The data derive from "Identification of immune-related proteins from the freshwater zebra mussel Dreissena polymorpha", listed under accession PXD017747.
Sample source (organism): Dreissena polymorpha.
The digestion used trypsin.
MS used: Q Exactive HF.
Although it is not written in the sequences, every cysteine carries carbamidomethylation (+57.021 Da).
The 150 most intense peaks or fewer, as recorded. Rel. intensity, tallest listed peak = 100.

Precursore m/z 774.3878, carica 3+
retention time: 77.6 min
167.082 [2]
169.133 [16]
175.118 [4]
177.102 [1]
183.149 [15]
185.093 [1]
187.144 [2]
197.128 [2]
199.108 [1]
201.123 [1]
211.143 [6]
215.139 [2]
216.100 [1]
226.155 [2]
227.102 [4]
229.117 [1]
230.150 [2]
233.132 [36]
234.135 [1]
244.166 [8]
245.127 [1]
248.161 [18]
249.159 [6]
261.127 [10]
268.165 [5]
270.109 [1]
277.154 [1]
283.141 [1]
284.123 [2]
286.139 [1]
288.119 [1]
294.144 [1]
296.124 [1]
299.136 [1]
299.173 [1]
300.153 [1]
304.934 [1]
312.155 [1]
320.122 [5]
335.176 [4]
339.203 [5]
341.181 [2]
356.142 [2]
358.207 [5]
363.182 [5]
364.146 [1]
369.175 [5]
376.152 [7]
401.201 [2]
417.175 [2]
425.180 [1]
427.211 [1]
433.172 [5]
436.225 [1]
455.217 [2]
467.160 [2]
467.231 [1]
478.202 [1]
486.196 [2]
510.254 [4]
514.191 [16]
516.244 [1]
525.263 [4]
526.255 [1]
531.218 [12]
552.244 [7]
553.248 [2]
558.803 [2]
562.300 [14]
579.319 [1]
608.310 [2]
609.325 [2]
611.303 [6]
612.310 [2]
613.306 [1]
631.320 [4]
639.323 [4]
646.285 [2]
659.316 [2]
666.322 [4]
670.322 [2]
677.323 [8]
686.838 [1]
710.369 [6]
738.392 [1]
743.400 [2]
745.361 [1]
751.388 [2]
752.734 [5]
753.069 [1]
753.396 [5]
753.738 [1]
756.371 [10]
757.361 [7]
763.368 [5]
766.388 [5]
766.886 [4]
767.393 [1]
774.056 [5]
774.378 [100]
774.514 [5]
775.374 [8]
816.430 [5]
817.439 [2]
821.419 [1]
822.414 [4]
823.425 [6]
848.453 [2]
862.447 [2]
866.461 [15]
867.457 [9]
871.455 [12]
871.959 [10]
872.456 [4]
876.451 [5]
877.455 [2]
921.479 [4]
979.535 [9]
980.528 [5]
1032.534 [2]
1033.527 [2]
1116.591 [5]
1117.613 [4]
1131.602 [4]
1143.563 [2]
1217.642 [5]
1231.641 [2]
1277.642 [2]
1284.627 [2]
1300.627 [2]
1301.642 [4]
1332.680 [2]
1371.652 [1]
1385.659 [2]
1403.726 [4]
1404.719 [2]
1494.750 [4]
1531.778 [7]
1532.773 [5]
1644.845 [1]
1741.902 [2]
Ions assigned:
  248.161 y2 +TK
  363.182 y3 +D
  510.254 y4 +F
  611.303 y5 +T
  710.369 y6 +V
  866.461 y8 +GV
  979.535 y9 +I
  1116.591 y10 +H
  558.803 y10 2+
  1217.642 y11 +T
  609.325 y11 2+
  1332.680 y12 +D
  1403.726 y13 +A
  1531.778 y15 +GA
  766.388 y15 2+
  1644.845 y16 +I
  1741.902 y17 +P
  871.455 y17 2+
  261.127 b2 +M(ox)I
  376.152 b3 +D
  433.172 b4 +G
  230.150 y2-H2O
  848.453 y8-H2O
  862.447 y17-H2O 2+
  197.128 b2-CH4SO
  312.155 b3-CH4SO
  369.175 b4-CH4SO
  516.244 b5-CH4SO
  233.132 a2
  268.165 internal PIG
  270.109 internal ADT-H2O
  286.139 internal IDG
  288.119 internal ADT
  320.122 internal DGF
  339.203 internal PIGA
  364.146 internal TFD
  417.175 internal DGFP
  525.263 internal PIGAAD
  234.135 a2 iso1
  612.310 y5 iso1
  766.886 y15 2+ iso1
  767.393 y15 2+ iso2
  867.457 y8 iso1
  871.959 y17 2+ iso1
  872.456 y17 2+ iso2
  1404.719 y13 iso1
  1532.773 y15 iso1
Interpretation: M(ox)IDGFPIGAADTHIGVVTFDTK
Confidence in the match: 0.99
Modified residues: oxidation on M1
Chemical formula: C104H161N25O33S
Protein's organism: Dreissena polymorpha
Neutral mass: 2320.142 Da